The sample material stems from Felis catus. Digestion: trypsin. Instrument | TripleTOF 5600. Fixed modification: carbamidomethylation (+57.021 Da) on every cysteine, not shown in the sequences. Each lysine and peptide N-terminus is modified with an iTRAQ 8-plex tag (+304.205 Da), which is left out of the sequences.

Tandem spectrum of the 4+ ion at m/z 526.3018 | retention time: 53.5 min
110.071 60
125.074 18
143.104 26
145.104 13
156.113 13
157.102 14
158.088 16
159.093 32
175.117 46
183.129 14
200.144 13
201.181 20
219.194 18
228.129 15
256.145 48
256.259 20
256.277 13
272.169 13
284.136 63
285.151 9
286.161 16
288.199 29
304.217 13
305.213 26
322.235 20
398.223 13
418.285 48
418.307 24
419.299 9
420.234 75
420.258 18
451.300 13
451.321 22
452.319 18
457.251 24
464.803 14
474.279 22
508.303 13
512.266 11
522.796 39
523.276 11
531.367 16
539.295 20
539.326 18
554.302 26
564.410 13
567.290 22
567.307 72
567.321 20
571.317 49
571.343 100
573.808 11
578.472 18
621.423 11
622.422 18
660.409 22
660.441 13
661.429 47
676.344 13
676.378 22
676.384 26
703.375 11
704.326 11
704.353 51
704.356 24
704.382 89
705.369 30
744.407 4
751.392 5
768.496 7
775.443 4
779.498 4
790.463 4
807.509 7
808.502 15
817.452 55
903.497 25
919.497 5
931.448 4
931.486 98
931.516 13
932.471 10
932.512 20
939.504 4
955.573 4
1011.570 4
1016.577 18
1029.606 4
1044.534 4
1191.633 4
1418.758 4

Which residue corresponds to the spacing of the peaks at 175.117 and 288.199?
Taking the difference yields 113.082, in agreement with leucine or isoleucine (L/I), residue mass 113.084.

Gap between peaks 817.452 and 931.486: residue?
Observed difference: 114.034. Matching residue: asparagine (N). Residue mass: 114.043.

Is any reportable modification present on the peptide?
Nope.

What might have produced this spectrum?
DFHINLFQVLPWLR
Certainty: 99%

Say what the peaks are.
ion	m/z
b5	931.486
b1	420.234
b2	567.307
imm(H)	110.071
b4	817.452
y1	175.117
b6^2	522.796
imm(W)	159.093
y2	288.199
y4-NH3	554.302
y3-NH3	457.251
b3	704.356
y3	474.279
a3	676.378
y1-NH3	158.088
b7	1191.633
b9	1418.758

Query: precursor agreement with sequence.
Referenced to the computed m/z of 526.3018, the error is +0.1 ppm.

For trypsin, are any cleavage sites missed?
No missed cleavages.

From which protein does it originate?
Complement factor B (CFB, A0ABI7YSR0), residues 743 to 756.